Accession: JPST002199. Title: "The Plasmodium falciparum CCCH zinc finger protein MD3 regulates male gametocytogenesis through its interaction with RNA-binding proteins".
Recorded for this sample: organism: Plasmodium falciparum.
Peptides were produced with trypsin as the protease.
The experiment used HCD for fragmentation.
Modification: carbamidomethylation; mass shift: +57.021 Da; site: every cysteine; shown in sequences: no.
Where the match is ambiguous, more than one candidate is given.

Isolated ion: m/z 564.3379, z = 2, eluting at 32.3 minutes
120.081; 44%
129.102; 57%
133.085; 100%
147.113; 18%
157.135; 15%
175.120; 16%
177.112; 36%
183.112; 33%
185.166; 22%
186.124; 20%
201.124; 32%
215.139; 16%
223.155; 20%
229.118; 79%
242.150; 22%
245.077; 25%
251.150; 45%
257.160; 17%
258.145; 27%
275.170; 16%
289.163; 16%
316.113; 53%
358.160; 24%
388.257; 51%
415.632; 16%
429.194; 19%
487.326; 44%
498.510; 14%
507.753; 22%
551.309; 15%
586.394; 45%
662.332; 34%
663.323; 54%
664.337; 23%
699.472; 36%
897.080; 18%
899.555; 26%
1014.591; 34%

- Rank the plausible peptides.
  - IDEALVVLQK 0.99

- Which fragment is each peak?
  147.113 y1; 275.170 y2; 388.257 y3; 487.326 y4; 586.394 y5; 699.472 y6; 899.555 y8; 1014.591 y9; 229.118 b2; 358.160 b3; 429.194 b4; 129.102 y1-H2O; 257.160 y2-H2O; 258.145 y2-NH3; 201.124 a2; 316.113 int(DEA)

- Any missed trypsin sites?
  There are none.

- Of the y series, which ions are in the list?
  y1, y2, y3, y4, y5, y6, y8 and y9.